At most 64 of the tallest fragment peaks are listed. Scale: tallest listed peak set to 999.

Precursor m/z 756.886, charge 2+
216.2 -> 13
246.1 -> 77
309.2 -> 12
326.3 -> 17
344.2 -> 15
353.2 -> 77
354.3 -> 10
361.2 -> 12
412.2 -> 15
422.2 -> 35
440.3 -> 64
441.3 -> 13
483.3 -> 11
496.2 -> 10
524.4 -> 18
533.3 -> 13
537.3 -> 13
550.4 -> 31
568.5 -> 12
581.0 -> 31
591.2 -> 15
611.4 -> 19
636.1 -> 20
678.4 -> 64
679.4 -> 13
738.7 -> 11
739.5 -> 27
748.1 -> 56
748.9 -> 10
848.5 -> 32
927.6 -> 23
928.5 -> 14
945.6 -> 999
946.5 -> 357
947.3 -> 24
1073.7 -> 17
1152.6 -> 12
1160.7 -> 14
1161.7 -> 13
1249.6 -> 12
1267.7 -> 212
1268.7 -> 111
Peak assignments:
246.1 → y2 +AR
361.2 → y3 +D
678.4 → y6 +STE
848.5 → y8 +GL
945.6 → y9 +P
581.0 → y11^2 +SK
353.2 → b3 +[Gln->pyro-Glu]-QIQ
440.3 → b4 +S
1152.6 → b11
1267.7 → b12 +D
927.6 → y9-18
422.2 → b4-18
550.4 → b5-18
748.1 → precursor-18^2
354.3 → b3+i
441.3 → b4+i
679.4 → y6+i
946.5 → y9+i
1268.7 → b12+i
Match: [Gln->pyro-Glu]-QIQSKPGLSTEDAR, probability 0.99
Calculated mass: 1511.7580 Da | Intensity explained: 87% | Cleavages seen: 7 of 13

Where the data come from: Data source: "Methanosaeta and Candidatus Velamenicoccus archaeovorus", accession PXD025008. Recorded for this sample: run type: fraction series; organism: Methanosaeta and Candidatus Velamenicoccus archaeovorus (enrichment culture); material: cells; medium: methanogenic medium with limonene as carbon source; fraction: gel slice 10. Enzyme: trypsin. Note that the data were acquired on LTQ Orbitrap Velos with CID fragmentation. MS2 resolution: low (0.5 m/z tolerance).